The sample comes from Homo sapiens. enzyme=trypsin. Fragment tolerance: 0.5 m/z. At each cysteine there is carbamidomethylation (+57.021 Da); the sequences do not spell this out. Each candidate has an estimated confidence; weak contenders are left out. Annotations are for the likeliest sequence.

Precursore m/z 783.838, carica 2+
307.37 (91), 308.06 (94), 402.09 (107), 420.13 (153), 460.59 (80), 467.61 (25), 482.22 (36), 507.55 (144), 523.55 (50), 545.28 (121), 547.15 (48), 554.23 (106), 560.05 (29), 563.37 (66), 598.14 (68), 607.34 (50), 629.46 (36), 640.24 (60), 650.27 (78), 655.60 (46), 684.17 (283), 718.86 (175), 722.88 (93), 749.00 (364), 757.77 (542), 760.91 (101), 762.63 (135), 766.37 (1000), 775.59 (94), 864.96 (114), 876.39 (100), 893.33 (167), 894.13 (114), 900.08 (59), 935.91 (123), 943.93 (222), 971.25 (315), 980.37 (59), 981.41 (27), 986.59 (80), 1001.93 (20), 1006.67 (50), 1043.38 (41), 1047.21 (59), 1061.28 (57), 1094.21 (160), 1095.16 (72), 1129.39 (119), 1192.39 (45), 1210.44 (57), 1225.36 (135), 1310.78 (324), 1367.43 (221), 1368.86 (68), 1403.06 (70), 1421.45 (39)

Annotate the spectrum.
402.09 = y3-H2O | 420.13 = y3 | 545.28 = y4-H2O | 563.37 = y4 | 650.27 = y5 | 684.17 = y12(2+) | 775.59 = p-NH3(2+) | 876.39 = y7-NH3 | 893.33 = y7 | 980.37 = y8 | 981.41 = y8+i | 1094.21 = y9 | 1095.16 = y9+i | 1129.39 = b11-H2O | 1192.39 = y10-NH3 | 1310.78 = y11 | 1367.43 = y12

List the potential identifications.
{"AQGTDNSDQSE[Methyl]ICK": "high"}

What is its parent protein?
Thyroid receptor-interacting protein 11 (TRIP11, Q15643), residues 200 to 213.